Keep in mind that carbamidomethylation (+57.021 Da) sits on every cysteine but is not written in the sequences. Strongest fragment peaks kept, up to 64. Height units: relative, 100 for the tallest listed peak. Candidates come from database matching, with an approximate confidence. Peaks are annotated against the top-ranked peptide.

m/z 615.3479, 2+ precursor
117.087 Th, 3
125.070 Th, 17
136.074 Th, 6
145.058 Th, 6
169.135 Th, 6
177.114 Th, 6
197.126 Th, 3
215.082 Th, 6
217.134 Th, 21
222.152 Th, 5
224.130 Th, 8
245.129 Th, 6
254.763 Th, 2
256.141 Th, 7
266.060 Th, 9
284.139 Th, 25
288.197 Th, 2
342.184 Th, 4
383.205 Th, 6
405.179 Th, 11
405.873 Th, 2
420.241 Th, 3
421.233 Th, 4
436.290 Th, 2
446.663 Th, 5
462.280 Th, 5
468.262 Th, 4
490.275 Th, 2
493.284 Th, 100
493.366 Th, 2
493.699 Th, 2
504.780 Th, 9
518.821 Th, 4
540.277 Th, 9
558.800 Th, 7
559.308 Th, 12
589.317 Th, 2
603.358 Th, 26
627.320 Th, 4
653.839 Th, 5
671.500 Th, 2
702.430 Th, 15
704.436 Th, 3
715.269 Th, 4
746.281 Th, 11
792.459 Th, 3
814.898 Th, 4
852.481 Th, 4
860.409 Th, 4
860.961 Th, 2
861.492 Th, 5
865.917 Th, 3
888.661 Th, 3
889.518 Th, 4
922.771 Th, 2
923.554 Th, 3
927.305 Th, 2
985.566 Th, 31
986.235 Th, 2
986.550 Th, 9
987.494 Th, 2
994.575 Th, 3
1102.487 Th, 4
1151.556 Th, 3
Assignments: {"288.20": "y2", "490.28": "y4", "603.36": "y5", "702.43": "y6", "985.57": "y8", "493.28": "y8++", "558.80": "y9++", "245.13": "b2", "342.18": "b3", "627.32": "b5", "217.13": "a2", "256.14": "int PW-CO", "284.14": "int PW", "383.21": "int PWV"}
Peptide candidates:
#1 LMPWVLAMIR (confidence 99%)
Modifications: none; Monoisotopic mass: 1228.6824 Da; Matched intensity: 52%; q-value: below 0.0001; Protein match: Glutathione S-transferase theta-1 (GSTT1, P30711); Residues whose order the peaks leave open: A7-M8, I9-R10

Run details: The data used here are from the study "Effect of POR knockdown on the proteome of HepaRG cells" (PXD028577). The sample derives from Homo sapiens. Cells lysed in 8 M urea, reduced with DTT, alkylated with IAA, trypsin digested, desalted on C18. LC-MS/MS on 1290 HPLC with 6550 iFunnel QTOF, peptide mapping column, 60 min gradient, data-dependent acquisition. The sample: strain: HepaRG; material: differentiated HepaRG cells. Cleavage enzyme: trypsin. Mass spectrometer used: 6550 iFunnel Q-TOF LC/MS.